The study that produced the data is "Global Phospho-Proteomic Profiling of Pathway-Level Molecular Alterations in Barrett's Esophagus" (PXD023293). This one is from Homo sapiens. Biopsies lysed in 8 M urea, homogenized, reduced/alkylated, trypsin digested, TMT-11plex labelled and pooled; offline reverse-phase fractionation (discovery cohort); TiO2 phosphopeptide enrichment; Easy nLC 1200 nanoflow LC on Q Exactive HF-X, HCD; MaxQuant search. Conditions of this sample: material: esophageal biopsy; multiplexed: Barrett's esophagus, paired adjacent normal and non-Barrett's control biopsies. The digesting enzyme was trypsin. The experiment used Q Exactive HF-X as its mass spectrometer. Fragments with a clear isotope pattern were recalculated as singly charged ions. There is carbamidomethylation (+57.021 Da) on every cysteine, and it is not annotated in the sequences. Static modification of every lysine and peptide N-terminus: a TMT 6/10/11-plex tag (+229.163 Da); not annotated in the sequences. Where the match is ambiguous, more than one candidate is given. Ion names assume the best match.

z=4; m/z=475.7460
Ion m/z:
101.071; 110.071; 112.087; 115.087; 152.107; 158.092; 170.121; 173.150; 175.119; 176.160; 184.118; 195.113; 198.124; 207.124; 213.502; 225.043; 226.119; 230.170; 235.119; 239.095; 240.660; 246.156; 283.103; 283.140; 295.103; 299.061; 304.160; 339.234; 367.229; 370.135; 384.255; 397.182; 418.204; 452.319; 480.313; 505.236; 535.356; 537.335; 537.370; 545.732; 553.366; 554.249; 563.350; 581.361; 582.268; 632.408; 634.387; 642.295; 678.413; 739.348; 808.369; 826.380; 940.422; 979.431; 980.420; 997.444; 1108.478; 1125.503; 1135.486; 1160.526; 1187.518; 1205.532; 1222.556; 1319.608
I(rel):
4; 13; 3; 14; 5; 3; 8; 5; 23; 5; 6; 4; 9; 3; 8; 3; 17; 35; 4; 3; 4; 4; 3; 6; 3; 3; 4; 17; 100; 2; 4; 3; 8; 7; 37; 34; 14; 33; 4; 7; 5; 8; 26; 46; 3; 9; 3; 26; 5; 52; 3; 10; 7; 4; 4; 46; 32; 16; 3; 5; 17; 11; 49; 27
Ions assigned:
- y1, 175.12
- y2, 304.16
- y3, 418.20
- y4, 505.24
- y5, 642.30
- y6, 739.35
- y7, 826.38
- y8, 940.42
- y9, 997.44
- y10, 1125.50
- y11, 1222.56
- y12, 1319.61
- b1, 367.23
- b1++, 184.12
- b2, 480.31
- b2++, 240.66
- b3, 581.36
- b4, 678.41
- y1-NH3, 158.09
- y7-H2O, 808.37
- y9-H2O, 979.43
- y9-NH3, 980.42
- y10-NH3, 1108.48
- y10-H2O++, 554.25
- y11-NH3, 1205.53
- b3-H2O, 563.35
- a1, 339.23
- a2, 452.32
- a3, 553.37
- internal PP, 195.11
- internal PQ-CO, 198.12
- internal PH-CO, 207.12
- internal PQ, 226.12
- internal PH, 235.12
- internal PQG, 283.14
- internal PQGN, 397.18
- imm. Q, 101.07
- imm. H, 110.07
- imm. R-NH3, 112.09
- intact tag, 230.17
First choice: HLTPPQGNSPHSNER, probability 0.99
Molecular formula: C77[13C]4H127N26[15N]O26
Share of listed intensity explained: 81%
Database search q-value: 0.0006
Species: Homo sapiens
Measured neutral mass: 1898.955 Da
Residues whose order the peaks leave open: none